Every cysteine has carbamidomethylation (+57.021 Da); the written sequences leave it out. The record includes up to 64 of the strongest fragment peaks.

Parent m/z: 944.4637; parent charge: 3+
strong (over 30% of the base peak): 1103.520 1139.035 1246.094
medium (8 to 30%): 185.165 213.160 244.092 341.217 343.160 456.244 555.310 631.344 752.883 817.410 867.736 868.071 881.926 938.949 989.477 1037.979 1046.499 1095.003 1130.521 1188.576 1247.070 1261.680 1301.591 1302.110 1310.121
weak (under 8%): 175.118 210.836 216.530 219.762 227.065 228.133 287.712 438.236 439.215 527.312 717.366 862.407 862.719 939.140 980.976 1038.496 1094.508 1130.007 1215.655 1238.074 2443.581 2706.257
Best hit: LVQDVANNTNEEAGDGTTTATVLARSIA (high)
PTMs: none
Formula: C116H195N35O47
Calculated monoisotopic mass: 2830.3945 Da
Matched intensity: 84%
Protein: 60 kDa heat shock protein, mitochondrial (HSPD1, P10809)
Residues: 97-124
Identified fragments: 1261.680: y13 | 631.344: y13 2+ | 717.366: y15 2+ | 752.883: y16 2+ | 817.410: y17 2+ | 881.926: y18 2+ | 938.949: y19 2+ | 989.477: y20 2+ | 1046.499: y21 2+ | 1103.520: y22 2+ | 1139.035: y23 2+ | 1188.576: y24 2+ | 1246.094: y25 2+ | 1310.121: y26 2+ | 213.160: b2 | 341.217: b3 | 456.244: b4 | 555.310: b5 | 980.976: y20-NH3 2+ | 1037.979: y21-NH3 2+ | 1094.508: y22-H2O 2+ | 1095.003: y22-NH3 2+ | 1130.521: y23-NH3 2+ | 1301.591: y26-NH3 2+ | 438.236: b4-H2O | 439.215: b4-NH3 | 185.165: a2 | 527.312: a5 | 228.133: int(VQ) | 244.092: int(QD) | 343.160: int(VQD)

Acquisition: The sample under study is from Homo sapiens. The data were collected using HCD fragmentation.